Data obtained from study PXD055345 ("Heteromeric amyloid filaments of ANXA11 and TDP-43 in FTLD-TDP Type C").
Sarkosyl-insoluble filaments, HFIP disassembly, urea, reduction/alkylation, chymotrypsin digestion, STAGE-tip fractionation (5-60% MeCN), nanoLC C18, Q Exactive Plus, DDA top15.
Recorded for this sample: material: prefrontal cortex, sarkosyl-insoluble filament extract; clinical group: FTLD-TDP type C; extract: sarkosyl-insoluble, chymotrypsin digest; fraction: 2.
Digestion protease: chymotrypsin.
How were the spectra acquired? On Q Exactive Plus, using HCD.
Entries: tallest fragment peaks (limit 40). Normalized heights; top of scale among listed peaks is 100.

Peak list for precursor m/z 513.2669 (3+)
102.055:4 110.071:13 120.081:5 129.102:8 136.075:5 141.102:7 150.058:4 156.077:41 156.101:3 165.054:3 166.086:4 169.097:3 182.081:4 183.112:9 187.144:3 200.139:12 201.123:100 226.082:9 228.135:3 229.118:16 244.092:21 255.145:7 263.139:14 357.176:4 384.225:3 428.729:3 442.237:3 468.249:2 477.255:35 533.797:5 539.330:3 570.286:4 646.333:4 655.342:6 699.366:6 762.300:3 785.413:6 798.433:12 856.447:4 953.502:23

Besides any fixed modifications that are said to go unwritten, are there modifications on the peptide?
No, there is none to report.

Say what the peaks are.
156.077: y1 +H | 255.145: y2 +V | 228.135: y4++ +SI | 570.286: y5 +D | 785.413: y7 +SK | 856.447: y8 +A | 428.729: y8++ | 953.502: y9 +P | 477.255: y9++ | 533.797: y10++ +L | 655.342: y12++ +EN | 229.118: b2 +DL | 468.249: y9-H2O++ | 646.333: y12-H2O++ | 201.123: a2 | 141.102: int(PA-CO) | 169.097: int(PA) | 226.082: int(EN-H2O) | 244.092: int(EN) | 357.176: int(LEN) | 384.225: int(PASK) | 102.055: Imm-E | 110.071: Imm-H

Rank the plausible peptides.
DLENLPASKDSIVH
Match confidence: secure, 99%
Next best: -